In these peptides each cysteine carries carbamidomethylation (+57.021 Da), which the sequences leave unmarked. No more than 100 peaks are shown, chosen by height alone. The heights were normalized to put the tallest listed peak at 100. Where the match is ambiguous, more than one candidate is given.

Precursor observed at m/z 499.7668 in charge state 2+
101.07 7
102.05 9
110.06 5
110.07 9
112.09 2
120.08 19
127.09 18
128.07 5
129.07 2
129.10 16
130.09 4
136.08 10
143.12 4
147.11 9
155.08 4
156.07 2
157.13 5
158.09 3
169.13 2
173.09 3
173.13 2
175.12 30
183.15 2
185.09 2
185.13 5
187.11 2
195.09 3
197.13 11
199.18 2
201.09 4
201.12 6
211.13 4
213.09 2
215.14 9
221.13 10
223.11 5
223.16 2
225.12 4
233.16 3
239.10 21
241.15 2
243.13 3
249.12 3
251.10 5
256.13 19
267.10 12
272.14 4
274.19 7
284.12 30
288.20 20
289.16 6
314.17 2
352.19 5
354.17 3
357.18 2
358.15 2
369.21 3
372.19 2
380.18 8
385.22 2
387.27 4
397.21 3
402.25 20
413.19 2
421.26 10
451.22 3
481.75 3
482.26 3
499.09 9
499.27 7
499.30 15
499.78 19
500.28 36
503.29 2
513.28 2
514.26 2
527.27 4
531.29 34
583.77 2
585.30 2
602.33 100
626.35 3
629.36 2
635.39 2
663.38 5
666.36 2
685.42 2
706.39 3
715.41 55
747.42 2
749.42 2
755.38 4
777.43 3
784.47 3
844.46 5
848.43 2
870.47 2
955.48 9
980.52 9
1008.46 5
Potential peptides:
* [Delta:H(2)C(2)]-QEIAEINR [90%]
Modifications: an acetaldehyde adduct on the N-terminus | Monoisotopic mass: 997.5193 Da | Bonds covered: 7 of 7 | Precursor neutral mass: 997.519 Da | Order not shown by the fragments: none
Marked peaks:
y1	175.12
y2	289.16
y3	402.25
y4	531.29
y5	602.33
y6	715.41
y7	844.46
b1	155.08
b2	284.12
b3	397.21
y1-NH3	158.09
y2-NH3	272.14
y3-NH3	385.22
y4-H2O	513.28
y4-NH3	514.26
y5-NH3	585.30
b2-NH3	267.10
b3-NH3	380.18
b4-NH3	451.22
a1	127.09
a2	256.13
a3	369.21
int IA-CO	157.13
int AE-CO	173.09
int IA	185.13
int AE	201.09
int EI-CO	215.14
int EI-H2O	225.12
int EI	243.13
int EIA	314.17
int EIN	357.18
immonium Q	101.07
immonium E	102.05
immonium R-NH3	112.09

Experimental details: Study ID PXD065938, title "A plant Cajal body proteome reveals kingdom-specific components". The sample is from Nicotiana benthamiana. Experimental condition: material: leaf nuclear fractions and isolated Cajal bodies; extract: fluorescence-activated sorted nuclei and particles, crosslink reversed; method: label-free, Orbitrap Exploris 480, top20 HCD; pooled peak list. Enzymatic digestion was performed using trypsin. Fragments with a clear isotope pattern were recalculated as singly charged ions.